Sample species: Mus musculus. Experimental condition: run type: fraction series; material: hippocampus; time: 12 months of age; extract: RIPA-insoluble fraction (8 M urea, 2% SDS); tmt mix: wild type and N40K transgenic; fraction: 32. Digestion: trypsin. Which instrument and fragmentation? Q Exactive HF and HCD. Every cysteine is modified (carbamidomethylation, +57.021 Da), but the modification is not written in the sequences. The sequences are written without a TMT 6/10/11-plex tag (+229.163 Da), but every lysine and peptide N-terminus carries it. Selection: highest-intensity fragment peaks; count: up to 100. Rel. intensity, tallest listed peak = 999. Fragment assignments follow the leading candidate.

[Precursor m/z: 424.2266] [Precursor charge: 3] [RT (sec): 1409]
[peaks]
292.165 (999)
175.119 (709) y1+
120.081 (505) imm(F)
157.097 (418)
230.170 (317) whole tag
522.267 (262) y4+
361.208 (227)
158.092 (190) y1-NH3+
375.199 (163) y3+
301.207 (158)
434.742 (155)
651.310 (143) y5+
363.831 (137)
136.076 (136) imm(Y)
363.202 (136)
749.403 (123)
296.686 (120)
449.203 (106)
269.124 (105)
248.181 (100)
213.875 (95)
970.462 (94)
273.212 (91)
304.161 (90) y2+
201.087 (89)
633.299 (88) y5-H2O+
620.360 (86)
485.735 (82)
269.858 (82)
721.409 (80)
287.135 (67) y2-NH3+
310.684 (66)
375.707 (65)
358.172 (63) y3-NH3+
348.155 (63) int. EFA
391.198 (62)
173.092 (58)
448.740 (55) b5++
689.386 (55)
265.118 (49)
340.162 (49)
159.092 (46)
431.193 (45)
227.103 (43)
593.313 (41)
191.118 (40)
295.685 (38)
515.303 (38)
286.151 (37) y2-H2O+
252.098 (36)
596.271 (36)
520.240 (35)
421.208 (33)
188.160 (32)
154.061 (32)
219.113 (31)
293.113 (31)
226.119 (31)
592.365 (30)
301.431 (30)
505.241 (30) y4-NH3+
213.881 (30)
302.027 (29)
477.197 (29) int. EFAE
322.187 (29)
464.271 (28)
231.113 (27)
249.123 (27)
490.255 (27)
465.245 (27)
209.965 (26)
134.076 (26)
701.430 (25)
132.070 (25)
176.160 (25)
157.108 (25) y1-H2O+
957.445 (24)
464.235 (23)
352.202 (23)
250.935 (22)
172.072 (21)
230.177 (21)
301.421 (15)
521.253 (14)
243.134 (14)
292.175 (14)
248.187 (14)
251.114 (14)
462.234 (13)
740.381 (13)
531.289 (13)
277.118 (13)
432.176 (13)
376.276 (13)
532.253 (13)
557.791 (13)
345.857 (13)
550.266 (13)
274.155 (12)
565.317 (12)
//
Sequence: RAYEFAER
How sure: high
Modified residues: only the fixed ones; Mass error: -7.0 ppm; Matched intensity: 36%; Bond coverage: 5 of 7; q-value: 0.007; Observed mass: 1269.658 Da; Residues the ladder does not order: R1-Y3